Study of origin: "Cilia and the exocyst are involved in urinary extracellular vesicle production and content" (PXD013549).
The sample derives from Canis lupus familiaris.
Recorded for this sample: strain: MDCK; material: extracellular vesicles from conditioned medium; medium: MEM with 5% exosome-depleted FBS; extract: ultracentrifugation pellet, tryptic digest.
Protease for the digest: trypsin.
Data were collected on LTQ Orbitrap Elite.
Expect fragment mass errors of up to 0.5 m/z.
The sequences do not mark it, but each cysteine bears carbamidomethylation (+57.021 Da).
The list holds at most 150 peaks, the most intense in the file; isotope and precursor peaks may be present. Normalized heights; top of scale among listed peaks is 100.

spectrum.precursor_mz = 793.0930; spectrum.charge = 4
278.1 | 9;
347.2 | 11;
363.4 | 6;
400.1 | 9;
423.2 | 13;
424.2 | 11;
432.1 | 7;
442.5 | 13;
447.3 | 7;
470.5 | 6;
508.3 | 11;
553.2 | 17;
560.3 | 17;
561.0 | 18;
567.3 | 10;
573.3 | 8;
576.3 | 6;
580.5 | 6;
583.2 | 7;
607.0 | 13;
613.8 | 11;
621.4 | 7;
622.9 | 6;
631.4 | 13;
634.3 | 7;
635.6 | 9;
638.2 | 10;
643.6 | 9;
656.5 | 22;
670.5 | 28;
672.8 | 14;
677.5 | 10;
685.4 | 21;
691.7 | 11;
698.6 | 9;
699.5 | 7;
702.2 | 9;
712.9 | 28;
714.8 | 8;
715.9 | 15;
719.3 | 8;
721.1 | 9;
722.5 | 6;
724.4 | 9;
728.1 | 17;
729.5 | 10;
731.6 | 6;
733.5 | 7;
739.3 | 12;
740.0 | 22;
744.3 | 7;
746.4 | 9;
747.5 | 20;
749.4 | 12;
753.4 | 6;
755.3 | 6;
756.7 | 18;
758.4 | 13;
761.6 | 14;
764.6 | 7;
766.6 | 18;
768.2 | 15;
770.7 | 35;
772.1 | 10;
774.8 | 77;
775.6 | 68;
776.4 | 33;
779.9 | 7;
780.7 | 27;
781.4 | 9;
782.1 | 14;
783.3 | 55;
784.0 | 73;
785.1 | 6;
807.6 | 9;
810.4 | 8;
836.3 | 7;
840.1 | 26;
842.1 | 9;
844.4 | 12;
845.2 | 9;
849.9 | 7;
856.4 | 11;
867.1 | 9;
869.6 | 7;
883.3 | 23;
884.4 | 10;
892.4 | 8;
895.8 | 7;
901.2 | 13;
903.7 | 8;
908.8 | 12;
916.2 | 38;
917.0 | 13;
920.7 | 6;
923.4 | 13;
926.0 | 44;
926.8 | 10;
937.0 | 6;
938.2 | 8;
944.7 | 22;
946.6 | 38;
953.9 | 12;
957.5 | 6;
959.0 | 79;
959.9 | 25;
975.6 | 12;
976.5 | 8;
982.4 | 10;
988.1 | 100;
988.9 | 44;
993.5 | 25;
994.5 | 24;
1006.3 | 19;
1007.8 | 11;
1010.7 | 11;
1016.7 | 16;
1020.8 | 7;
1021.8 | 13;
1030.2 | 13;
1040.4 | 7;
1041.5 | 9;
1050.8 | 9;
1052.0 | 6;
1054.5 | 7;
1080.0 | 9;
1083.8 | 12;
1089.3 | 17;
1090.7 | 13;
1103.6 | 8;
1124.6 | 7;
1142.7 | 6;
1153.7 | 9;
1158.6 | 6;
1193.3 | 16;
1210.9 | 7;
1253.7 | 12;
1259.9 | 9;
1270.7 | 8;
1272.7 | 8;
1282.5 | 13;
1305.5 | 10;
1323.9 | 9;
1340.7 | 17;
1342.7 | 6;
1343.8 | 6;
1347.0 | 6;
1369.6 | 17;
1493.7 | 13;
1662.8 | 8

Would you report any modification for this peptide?
The answer is no.

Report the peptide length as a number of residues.
A total of 27 residues.

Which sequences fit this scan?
{"AHSVEECRCPIGYAGLSCESCDAHFTR": "99%"}

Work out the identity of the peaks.
278.1: b3-H2O, 423.2: y3, 560.3: y4, 613.8: b10++, 631.4: y5, 670.5: b11++, 746.4: y6, 770.7: y13++, 844.4: b15++, 901.2: b16++, 916.2: y16++, 926.0: y23+++, 944.7: b17++, 959.0: y24+++, 988.1: y25+++, 993.5: y8, 1020.8: y18++, 1282.5: y10, 1305.5: b23++, 1323.9: y22++, 1369.6: y11

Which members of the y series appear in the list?
y3, y4, y5, y6, y8, y10, y11, y13, y16, y18, y22, y23, y24 and y25.

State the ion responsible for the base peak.
The signal at m/z 988.1 corresponds to y25+++, namely the last 25 residues (SVEECRCPIGYAGLSCESCDAHFTR), charge 3+.